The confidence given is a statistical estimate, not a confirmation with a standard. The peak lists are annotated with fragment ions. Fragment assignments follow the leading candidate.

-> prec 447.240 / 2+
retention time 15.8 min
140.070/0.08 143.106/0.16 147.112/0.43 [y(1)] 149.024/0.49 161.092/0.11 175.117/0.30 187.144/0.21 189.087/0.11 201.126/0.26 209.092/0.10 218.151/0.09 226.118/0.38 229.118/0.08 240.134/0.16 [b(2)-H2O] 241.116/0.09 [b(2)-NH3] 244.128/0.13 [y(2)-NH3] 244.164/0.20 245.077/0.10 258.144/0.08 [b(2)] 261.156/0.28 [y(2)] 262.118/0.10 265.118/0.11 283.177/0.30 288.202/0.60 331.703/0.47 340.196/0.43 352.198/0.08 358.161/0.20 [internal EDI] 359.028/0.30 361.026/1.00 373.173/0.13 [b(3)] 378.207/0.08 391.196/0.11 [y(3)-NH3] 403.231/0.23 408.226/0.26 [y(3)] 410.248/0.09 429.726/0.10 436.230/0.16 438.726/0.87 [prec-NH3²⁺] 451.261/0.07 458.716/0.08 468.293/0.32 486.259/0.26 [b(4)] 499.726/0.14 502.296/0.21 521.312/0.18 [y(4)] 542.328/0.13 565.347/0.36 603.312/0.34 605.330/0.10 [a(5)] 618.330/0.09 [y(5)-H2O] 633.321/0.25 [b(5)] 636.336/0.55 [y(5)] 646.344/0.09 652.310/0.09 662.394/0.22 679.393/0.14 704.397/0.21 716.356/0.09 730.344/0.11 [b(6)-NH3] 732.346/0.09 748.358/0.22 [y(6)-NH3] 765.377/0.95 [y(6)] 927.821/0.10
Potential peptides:
#1 KEDIFNK (99%)
Modified residues: none
Chemical formula: C40H64N10O13
Theoretical neutral mass: 892.4654 Da
Explained intensity: 37%
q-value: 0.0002

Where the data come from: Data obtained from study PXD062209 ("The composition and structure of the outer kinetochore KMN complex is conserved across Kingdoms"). Species of origin: Arabidopsis thaliana. Sample conditions: material: cell suspension culture; extract: GSrhino affinity purification, on-bead digest. Digest: trypsin. MS/MS acquired on Q Exactive.